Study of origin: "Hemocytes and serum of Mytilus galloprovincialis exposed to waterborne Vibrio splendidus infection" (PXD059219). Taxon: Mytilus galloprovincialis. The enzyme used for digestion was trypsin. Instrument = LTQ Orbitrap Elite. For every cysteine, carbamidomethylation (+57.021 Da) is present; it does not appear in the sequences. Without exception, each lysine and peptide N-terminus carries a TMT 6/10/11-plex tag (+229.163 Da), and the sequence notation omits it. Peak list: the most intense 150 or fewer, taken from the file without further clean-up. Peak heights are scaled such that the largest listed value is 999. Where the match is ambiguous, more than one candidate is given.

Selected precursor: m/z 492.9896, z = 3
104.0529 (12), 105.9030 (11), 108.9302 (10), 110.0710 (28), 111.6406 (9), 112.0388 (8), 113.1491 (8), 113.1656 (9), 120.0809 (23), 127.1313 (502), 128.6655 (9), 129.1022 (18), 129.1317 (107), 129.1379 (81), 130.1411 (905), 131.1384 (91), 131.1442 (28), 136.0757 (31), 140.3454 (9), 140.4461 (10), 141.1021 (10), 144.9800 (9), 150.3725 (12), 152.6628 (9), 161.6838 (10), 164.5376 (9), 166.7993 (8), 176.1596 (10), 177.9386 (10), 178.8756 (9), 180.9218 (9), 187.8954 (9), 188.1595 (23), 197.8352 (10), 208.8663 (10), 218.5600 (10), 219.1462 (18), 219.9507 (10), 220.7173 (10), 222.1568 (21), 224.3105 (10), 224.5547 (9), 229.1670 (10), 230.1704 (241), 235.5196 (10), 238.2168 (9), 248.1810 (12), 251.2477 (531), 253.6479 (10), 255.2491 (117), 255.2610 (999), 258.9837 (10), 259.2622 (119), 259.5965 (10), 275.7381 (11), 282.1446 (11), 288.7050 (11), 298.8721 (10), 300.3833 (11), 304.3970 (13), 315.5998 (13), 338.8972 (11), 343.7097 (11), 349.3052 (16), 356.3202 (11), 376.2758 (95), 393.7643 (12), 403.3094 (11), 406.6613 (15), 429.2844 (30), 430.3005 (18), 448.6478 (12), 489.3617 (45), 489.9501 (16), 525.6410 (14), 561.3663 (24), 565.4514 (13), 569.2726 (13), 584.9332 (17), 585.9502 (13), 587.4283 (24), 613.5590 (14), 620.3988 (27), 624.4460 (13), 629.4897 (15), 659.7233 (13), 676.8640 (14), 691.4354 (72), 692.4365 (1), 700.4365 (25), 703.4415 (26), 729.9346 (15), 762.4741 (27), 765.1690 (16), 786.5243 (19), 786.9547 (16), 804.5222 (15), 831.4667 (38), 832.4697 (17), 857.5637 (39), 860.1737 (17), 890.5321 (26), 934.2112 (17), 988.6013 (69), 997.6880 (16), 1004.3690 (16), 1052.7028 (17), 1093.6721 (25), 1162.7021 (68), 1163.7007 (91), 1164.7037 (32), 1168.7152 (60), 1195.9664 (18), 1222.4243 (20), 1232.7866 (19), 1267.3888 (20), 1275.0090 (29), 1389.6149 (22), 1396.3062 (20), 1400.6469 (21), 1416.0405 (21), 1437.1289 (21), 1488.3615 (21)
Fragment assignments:
376.2758  y1
489.3617  y2
620.3988  y3
691.4354  y4
762.4741  y5
890.5321  y6
587.4283  b1
786.5243  b3
393.7643  b3(2+)
857.5637  b4
429.2844  b4(2+)
988.6013  b5
104.0529  Imm-M
230.1704  tag ion
127.1313  tag reporter
129.1317  tag reporter
129.1379  tag reporter
130.1411  tag reporter
131.1384  tag reporter
131.1442  tag reporter
692.4365  y4 M+1
What it could be:
* KQAAMIK (very likely)
Modified residues: only the fixed ones | Molecular formula: C58[13C]12H124N13[15N]3O15S | Theoretical neutral mass: 1475.9466 Da | Precursor error: +0.2 ppm | Cleavages seen: 6 of 6 | Source protein: VWFA domain-containing protein (MGAL_10B020814, A0A8B6CPW3) | Protein positions: 420-426 | Taxon: Mytilus galloprovincialis | Stretches of unproven order: none